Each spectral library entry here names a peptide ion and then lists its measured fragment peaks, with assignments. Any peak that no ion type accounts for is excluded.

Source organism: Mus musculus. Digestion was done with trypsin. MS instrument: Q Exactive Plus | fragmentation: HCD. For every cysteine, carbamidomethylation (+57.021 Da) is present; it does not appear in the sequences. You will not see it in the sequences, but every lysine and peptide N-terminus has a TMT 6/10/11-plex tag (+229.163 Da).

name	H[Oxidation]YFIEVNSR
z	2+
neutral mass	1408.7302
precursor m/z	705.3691
Mass	norm. int.	label
230.169	100	intact tag
935.478	67	b5
175.118	64	y1
693.353	59	b3
475.261	56	y4
806.436	45	b4
778.443	40	a4
665.359	38	a3
383.222	34	b1
158.092	32	y1-NH3
518.291	26	a2
245.123	26	y2-NH3
359.166	23	y3-NH3
696.862	21	prec-NH3(2+)
262.150	18	y2
1027.516	15	y8
112.087	15	R-NH3 immonium
604.301	14	y5
546.286	13	b2
1034.548	13	b6
202.081	12	NS internal
907.480	12	a5
376.193	11	y3
120.081	11	F immonium
696.364	11	prec-H2O(2+)
717.383	11	y6
355.228	11	a1
136.075	10	Y immonium
102.055	10	E immonium
458.234	9	y4-NH3
864.451	9	y7
1148.585	8	b7
403.721	7	b4(2+)
390.200	7	FIE internal
110.071	6	H immonium
Probability correct: 90%